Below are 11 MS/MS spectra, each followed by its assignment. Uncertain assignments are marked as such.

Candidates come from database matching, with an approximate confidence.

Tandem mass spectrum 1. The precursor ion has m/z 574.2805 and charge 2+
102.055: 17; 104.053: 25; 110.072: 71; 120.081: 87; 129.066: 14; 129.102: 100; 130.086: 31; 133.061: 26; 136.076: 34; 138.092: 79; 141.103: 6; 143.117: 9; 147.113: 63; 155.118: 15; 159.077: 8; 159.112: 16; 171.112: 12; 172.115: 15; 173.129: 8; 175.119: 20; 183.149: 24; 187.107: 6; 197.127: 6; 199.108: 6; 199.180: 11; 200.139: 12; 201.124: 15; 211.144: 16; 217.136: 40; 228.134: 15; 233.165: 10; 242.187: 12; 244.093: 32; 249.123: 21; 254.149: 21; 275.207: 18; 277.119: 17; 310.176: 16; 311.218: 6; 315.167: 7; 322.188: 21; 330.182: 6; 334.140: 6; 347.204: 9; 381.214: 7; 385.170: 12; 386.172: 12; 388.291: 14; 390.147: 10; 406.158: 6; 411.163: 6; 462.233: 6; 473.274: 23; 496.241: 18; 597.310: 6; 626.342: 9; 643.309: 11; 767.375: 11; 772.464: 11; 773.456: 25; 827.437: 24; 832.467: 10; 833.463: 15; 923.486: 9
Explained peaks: no ion series assigned
Peptide: no peptide assigned

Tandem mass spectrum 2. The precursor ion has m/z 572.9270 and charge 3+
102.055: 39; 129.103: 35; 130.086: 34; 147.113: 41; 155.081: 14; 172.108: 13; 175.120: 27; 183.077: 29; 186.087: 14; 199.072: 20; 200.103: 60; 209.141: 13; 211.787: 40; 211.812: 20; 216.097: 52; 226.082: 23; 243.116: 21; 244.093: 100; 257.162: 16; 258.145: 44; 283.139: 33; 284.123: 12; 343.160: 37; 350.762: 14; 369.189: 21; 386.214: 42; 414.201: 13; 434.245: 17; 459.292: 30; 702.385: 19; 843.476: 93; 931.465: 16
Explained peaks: no ion series assigned
Peptide: no confident match

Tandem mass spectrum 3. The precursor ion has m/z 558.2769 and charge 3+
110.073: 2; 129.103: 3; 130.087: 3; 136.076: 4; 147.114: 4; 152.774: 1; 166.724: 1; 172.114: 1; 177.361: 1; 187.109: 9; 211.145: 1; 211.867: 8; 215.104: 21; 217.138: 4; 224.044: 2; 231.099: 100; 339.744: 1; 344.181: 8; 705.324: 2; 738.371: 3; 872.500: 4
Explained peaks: no ion series assigned
Peptide: unassigned

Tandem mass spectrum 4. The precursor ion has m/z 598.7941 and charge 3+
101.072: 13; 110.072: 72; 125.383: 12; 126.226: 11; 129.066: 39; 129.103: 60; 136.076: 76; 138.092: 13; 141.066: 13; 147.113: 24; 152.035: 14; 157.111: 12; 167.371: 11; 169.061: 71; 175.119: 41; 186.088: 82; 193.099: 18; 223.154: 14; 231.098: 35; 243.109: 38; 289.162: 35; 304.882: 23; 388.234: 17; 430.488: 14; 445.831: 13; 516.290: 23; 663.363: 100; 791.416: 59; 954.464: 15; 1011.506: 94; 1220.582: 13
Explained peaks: no ion series assigned
Peptide: unknown

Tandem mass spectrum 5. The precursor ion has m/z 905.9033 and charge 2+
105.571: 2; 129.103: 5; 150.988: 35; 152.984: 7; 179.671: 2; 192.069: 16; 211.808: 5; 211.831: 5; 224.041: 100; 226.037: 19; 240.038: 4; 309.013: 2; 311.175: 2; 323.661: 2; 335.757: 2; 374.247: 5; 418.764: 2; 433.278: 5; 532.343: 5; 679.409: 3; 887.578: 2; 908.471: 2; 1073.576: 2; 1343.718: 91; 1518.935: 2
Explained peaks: 129.103 (y1-H2O)
Peptide: KMM[+15.9949]ESM[+15.9949]FQGQC[+71.0371]LFK
How sure: long shot, 20%
Lower-ranked matches: KM[+15.9949]MESM[+15.9949]FQGQC[+71.0371]LFK - long shot, 15%; KM[+15.9949]M[+15.9949]ESMFQGQC[+71.0371]LFK - long shot, 10%
Localization is not certain.

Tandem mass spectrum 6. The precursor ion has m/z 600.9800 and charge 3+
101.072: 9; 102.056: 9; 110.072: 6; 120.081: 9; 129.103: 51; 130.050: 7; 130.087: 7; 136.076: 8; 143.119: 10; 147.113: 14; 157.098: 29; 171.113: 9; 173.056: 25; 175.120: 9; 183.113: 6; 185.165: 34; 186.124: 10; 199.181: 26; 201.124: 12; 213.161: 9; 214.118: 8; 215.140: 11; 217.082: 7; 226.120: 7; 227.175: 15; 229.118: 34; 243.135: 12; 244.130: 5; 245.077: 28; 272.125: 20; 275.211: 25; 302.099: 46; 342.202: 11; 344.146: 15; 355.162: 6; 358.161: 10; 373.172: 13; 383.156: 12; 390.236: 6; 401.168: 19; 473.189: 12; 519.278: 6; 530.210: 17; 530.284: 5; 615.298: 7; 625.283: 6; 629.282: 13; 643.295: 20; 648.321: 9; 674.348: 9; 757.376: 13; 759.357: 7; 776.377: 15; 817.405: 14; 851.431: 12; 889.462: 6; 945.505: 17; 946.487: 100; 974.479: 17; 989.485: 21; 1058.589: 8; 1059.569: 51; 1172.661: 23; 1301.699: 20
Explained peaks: 147.113 (y1 +K) | 275.211 (y2 +K) | 945.505 (y8) | 1058.589 (y9 +I) | 157.098 (b2 +VG) | 272.125 (b3 +D) | 401.168 (b4 +E) | 629.282 (b6 +VE) | 130.087 (y1-NH3) | 383.156 (b4-H2O) | 129.103 (a2) | 244.130 (a3) | 373.172 (a4) | 302.099 (int GDE) | 342.202 (int VEI) | 344.146 (int DEV) | 358.161 (int EVE) | 473.189 (int DEVE) | 101.072 (imm Q) | 102.056 (imm E)
Peptide: VGDEVEIIGLQEENKK picked at isotope +1
How sure: very likely, 85%
Mods: none | Elemental formula: C77H130N20O29 | Theoretical neutral mass: 1798.9313 Da | Cleavages seen: 8 of 15

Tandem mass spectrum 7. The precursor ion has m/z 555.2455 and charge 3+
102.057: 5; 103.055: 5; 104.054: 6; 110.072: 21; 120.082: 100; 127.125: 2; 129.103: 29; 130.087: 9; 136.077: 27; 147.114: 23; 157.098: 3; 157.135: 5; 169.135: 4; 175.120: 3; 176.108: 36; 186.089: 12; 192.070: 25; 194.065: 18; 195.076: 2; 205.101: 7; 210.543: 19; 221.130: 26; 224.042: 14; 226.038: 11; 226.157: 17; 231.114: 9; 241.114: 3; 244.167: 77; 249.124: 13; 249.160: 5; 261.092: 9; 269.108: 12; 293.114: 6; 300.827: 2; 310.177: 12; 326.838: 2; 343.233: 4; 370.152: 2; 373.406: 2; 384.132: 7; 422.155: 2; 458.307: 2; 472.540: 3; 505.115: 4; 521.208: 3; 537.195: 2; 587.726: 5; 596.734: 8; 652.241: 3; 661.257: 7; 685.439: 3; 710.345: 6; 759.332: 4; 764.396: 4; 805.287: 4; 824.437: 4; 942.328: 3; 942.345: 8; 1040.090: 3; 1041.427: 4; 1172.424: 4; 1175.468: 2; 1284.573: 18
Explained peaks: no ion series assigned
Peptide: none found

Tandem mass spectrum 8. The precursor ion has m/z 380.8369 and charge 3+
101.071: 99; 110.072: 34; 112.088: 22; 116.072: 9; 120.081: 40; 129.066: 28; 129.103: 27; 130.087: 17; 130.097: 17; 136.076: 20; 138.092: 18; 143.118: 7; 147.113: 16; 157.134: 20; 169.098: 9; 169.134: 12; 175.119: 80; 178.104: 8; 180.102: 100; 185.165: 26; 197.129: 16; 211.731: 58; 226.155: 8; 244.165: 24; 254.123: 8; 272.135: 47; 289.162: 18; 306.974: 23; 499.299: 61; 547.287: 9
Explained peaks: no ion series assigned
Peptide: none found

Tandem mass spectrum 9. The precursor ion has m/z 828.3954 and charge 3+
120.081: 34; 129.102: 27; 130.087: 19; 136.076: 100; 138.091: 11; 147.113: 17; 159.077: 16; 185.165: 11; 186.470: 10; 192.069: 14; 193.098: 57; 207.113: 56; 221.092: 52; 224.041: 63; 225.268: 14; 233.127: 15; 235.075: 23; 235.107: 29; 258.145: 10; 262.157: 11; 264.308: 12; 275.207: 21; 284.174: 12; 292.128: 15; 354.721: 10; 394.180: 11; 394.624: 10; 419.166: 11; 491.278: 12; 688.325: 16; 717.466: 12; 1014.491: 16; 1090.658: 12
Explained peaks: no ion series assigned
Peptide: not identified

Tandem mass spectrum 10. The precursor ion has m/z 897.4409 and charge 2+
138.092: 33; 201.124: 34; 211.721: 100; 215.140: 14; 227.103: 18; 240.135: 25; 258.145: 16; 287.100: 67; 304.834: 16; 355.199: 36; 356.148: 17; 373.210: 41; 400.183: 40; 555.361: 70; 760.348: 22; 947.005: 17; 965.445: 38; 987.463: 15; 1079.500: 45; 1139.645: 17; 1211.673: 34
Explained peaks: no ion series assigned
Peptide: not identified

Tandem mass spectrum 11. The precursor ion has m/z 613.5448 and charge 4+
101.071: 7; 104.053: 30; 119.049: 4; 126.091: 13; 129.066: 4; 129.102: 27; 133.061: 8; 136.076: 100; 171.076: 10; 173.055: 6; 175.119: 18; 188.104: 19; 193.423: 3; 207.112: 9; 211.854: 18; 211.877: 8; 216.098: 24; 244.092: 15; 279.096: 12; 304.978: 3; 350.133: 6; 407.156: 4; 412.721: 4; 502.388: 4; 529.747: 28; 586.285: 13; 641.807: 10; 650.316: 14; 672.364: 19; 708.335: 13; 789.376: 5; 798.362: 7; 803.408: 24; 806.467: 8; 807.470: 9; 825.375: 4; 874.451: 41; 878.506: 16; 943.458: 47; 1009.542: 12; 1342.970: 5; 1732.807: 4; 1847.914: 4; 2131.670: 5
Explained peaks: no ion series assigned
Peptide: not identified

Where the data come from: Sample organism: Bacillus subtilis subsp. subtilis str. 168. Proteins were subjected to digestion with trypsin. Instrument used: Q Exactive.